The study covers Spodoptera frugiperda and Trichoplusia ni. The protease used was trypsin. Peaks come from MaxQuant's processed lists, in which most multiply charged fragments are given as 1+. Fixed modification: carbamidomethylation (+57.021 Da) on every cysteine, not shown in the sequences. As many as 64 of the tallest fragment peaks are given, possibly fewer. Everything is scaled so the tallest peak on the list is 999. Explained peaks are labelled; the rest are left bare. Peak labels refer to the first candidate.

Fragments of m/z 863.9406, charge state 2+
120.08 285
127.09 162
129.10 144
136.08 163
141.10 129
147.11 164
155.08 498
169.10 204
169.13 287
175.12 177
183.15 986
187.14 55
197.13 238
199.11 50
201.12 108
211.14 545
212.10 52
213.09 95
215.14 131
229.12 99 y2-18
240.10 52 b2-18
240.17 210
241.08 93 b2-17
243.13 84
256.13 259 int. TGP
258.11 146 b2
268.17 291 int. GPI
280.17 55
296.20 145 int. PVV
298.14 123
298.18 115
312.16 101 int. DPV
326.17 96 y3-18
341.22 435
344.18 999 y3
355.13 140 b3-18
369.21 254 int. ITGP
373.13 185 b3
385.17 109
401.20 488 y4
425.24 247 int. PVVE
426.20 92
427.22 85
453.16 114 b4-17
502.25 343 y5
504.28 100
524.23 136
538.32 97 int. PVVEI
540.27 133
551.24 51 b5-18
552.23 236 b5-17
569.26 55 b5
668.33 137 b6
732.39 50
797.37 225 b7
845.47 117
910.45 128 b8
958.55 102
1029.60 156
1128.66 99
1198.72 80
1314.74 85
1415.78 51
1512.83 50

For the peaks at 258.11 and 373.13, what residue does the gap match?
A gap of 115.02 fits aspartate (D), residue mass 115.03.

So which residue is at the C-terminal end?
Aspartate (D).

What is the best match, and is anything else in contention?
QEDPVVEITTITGPID (99%)

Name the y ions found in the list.
y3, y4 and y5.

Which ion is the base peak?
m/z 344.18: y3, the last 3 residues (PID), charge 1+.

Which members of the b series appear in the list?
b2, b3, b5, b6, b7 and b8.